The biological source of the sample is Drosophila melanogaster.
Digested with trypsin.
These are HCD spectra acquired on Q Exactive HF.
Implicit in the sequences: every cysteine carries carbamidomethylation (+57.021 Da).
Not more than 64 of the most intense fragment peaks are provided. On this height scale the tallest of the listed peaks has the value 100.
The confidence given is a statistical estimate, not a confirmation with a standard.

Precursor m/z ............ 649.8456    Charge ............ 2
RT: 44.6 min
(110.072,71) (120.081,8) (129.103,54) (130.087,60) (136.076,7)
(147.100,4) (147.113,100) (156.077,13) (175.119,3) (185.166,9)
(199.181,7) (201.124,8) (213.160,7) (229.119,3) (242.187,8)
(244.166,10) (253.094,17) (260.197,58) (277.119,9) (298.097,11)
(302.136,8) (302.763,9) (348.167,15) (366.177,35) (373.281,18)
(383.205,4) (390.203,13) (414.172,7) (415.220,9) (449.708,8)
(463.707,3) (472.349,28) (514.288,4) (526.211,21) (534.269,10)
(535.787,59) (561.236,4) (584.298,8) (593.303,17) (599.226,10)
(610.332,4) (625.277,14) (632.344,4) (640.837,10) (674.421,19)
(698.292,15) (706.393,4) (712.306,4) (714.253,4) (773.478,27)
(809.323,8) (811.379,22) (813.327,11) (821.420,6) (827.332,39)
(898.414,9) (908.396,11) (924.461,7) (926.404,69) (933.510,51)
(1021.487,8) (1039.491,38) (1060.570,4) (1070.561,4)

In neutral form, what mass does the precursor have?
1297.677 Da, where the mass equals 2 times (m/z − 1.00728).

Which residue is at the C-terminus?
The residue is lysine (K).

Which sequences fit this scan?
LDHCVSDVLIK, 99%

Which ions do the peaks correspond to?
147.113 (y1), 110.072 (imm(H)), 926.404 (b8), 130.087 (y1-NH3), 535.787 (y9++), 260.197 (y2), 129.103 (y1-H2O), 933.510 (y8), 827.332 (b7), 1039.491 (b9), 366.177 (b3), 472.349 (y4), 773.478 (y7), 526.211 (b4), 373.281 (y3), 593.303 (y10++), 253.094 (internal DH), 348.167 (b3-H2O), 625.277 (b5), 298.097 (internal HC), 908.396 (b8-H2O), 640.837 (p-H2O++), 415.220 (internal SDVL), 185.166 (internal VL-CO), 898.414 (a8), 302.136 (internal VSD), 809.323 (b7-H2O), 201.124 (a2), 584.298 (y10-H2O++), 242.187 (y2-H2O), 1021.487 (b9-H2O), 414.172 (b7++), 213.160 (internal VL), 1070.561 (y9), 712.306 (b6), 463.707 (b8++), 229.119 (b2)

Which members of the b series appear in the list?
b2, b3, b4, b5, b6, b7, b8 and b9.

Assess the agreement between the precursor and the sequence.
The theoretical m/z is 649.8423, which gives an error of +5.1 ppm.

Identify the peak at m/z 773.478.
The ion y7 gives the peak at m/z 773.478; it corresponds to the last 7 residues (VSDVLIK), charge 1+.

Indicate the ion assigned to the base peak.
m/z 147.113 corresponds to y1, i.e. the last residue (K), charge 1+.